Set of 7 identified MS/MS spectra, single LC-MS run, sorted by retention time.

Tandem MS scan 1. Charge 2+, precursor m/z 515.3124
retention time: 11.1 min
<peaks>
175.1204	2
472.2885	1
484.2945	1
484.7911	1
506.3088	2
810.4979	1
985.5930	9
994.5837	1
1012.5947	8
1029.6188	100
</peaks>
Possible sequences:
1) TTARKPVTR (90%)
Precursor mass error: +1.1 ppm
Share of listed intensity explained: 84%
Residues the ladder does not order: T1-K5, P6-T8
Peak identities: y1 (175.12), y4 (472.29), prec-H2O²⁺ (506.31), y7-NH3 (810.50), prec (1029.62)

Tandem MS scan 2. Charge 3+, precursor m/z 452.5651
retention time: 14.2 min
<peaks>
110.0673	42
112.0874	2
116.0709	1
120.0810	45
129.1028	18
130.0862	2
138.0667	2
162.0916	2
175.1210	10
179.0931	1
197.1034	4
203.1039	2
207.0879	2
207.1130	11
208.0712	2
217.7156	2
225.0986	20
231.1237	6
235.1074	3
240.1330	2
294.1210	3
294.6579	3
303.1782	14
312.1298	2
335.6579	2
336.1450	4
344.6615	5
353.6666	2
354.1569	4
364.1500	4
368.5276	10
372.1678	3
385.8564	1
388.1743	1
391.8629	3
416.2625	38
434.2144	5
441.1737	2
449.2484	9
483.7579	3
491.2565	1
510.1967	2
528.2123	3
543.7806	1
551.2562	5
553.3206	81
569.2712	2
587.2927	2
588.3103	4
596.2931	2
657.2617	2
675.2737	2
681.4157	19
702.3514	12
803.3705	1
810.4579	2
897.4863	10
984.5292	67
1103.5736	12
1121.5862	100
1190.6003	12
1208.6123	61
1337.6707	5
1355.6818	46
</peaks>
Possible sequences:
1) FSHSSEKHIQR (99%)
Precursor mass error: -0.5 ppm
Share of listed intensity explained: 79%
Residues the ladder does not order: none
Peak identities: imm(R-NH3) (112.09), imm(F) (120.08), y1 (175.12), internal SH-CO (197.10), internal SH-H2O (207.09), a2 (207.11), internal SH (225.10), b2 (235.11), internal SHS-H2O (294.12), y2 (303.18), internal SHS (312.13), b3-H2O (354.16), b3 (372.17), y3 (416.26), internal HSSE (441.17), y7²⁺ (449.25), y8-H2O²⁺ (483.76), y4 (553.32), y10-NH3²⁺ (596.29), b6-H2O (657.26), b6 (675.27), y5 (681.42), b7 (803.37), y6 (810.46), y7 (897.49), y8 (984.53), y9-H2O (1103.57), y9 (1121.59), y10-H2O (1190.60), y10 (1208.61), prec (1355.68)

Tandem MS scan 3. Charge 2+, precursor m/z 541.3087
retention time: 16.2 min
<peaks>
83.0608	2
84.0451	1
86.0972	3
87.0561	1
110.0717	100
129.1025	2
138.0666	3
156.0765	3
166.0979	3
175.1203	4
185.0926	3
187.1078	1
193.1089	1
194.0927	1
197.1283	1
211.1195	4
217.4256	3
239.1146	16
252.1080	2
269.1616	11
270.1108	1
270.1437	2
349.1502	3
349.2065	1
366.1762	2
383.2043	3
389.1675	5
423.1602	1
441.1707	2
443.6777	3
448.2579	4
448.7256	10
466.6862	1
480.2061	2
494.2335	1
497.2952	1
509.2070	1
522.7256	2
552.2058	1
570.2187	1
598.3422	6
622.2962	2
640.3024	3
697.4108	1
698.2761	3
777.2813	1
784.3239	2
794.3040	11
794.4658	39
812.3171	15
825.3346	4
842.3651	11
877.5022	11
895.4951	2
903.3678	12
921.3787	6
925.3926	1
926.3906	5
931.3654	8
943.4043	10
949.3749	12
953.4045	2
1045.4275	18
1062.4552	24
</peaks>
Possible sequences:
1) VSTPVTGHKR (99%)
Precursor mass error: -1.1 ppm
Share of listed intensity explained: 41%
Residues the ladder does not order: V1-S2, G7-K9
Peak identities: imm(H) (110.07), y1 (175.12), b2 (187.11), internal PV (197.13), b3-H2O (270.14), y6²⁺ (349.21), y8²⁺ (448.26), y4 (497.30), y5 (598.34), y6 (697.41), y7 (794.47), y8-H2O (877.50), y8 (895.50)

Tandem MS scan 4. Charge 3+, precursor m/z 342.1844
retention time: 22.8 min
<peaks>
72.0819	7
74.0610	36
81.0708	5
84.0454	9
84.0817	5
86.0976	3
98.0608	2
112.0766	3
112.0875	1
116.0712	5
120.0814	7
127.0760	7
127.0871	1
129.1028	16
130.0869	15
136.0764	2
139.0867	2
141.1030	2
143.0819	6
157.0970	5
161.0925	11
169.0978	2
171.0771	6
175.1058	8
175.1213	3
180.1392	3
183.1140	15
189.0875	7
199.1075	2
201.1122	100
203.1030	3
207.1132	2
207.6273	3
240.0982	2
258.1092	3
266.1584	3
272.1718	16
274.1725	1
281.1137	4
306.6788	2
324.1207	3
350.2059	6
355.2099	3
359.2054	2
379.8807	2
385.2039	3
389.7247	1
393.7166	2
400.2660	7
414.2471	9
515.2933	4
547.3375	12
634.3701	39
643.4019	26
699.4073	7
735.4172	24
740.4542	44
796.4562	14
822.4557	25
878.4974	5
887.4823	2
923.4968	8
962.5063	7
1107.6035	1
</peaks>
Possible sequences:
1) TTSTSFKPR (99%)
Precursor mass error: -3.4 ppm
Share of listed intensity explained: 34%
Residues the ladder does not order: none
Peak identities: a1 (74.06), imm(K-NH3) (84.08), imm(R-NH3) (112.09), imm(F) (120.08), a2 (175.11), y1 (175.12), b2 (203.10), y2 (272.17), y4²⁺ (274.17), y6-H2O²⁺ (359.21), y3 (400.27), y4 (547.34), y5 (634.37), y6 (735.42), y7 (822.46), y8 (923.50)

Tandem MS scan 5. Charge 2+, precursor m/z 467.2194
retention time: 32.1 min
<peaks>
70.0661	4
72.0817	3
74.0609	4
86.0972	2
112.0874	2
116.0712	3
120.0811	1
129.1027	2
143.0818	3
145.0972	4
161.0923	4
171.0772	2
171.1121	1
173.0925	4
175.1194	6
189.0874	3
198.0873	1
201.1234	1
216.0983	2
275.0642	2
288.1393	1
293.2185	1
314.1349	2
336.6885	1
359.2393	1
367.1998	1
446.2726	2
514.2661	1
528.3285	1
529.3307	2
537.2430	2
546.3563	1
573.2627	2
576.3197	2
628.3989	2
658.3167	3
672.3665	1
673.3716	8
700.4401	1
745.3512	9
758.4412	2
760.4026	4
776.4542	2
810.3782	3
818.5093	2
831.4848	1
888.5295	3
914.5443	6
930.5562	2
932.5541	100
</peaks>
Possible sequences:
1) STSGSFGYK (90%)
Precursor mass error: +0.3 ppm
Share of listed intensity explained: 13%
Residues the ladder does not order: S1-T2, G4-S5, G7-K9
Peak identities: imm(T) (74.06), imm(F) (120.08), y1-H2O (129.10), a2 (161.09), b2-H2O (171.08), b2 (189.09), y3 (367.20), y4 (514.27), y6 (658.32), y7 (745.35)

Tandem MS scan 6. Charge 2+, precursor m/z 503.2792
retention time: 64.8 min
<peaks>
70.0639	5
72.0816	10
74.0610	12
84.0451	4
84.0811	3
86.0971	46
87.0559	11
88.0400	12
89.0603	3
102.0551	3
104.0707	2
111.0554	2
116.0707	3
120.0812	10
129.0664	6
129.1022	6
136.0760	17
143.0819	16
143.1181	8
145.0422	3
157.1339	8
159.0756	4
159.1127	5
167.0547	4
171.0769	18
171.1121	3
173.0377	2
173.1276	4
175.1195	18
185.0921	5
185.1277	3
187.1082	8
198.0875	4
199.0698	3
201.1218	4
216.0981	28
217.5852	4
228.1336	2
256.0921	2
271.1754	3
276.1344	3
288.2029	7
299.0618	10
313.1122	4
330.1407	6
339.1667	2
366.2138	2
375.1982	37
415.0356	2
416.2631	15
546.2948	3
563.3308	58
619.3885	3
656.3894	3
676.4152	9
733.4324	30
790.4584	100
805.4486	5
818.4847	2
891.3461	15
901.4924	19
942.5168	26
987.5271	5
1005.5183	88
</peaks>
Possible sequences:
1) NTGGIFQLR (99%)
Precursor mass error: +3.5 ppm
Share of listed intensity explained: 51%
Residues the ladder does not order: N1-T2
Peak identities: imm(T) (74.06), imm(Q-NH3) (84.05), imm(L/I) (86.10), a1 (87.06), imm(F) (120.08), internal GI-CO (143.12), internal TG (159.08), internal GI (171.11), y1 (175.12), b2-H2O (198.09), b2-NH3 (199.07), b2 (216.10), internal GGI (228.13), b3-NH3 (256.09), y2-NH3 (271.18), internal FQ (276.13), y2 (288.20), b4-NH3 (313.11), b4 (330.14), y3 (416.26), y4 (563.33), y5 (676.42), y6 (733.43), y7 (790.46)

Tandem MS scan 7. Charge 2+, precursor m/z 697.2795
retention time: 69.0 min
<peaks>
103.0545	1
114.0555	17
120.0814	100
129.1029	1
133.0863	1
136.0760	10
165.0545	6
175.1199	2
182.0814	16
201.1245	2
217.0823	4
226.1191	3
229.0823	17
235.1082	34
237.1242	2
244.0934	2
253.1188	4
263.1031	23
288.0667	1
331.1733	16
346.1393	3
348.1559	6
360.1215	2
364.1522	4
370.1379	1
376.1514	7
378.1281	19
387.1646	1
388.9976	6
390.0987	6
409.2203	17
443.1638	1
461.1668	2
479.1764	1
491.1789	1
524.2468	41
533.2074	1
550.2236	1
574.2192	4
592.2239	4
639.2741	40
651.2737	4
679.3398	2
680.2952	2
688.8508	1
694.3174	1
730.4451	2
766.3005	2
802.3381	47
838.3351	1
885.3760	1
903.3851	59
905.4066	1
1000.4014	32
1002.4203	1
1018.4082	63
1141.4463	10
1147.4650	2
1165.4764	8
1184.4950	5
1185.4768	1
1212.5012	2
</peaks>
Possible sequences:
1) (ac)-ADFDTYDDRAY (99%)
Precursor mass error: -1.8 ppm
Share of listed intensity explained: 88%
Residues the ladder does not order: none
Peak identities: b1 (114.06), imm(F) (120.08), imm(Y) (136.08), y1 (182.08), internal DT (217.08), b2 (229.08), y2-H2O (235.11), y2 (253.12), internal DF (263.10), internal FDT-H2O (346.14), a3 (348.16), internal FDT (364.15), b3 (376.15), internal DFD (378.13), internal DDR (387.16), y3 (409.22), internal DFDT (479.18), b4 (491.18), y4 (524.25), internal YDDR (550.22), b5-H2O (574.22), b5 (592.22), y5 (639.27), y6 (802.34), y7-H2O (885.38), y7 (903.39), y8-H2O (1000.40), y8 (1018.41), b9 (1141.45), y9-H2O (1147.47), y9 (1165.48)

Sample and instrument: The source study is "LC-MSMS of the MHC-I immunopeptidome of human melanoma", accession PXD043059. The sample derives from Homo sapiens. Conditions of this sample: extract: MHC class I immunoprecipitated peptides. Digestion protocol: none (no protease). The instrument was orbitrap.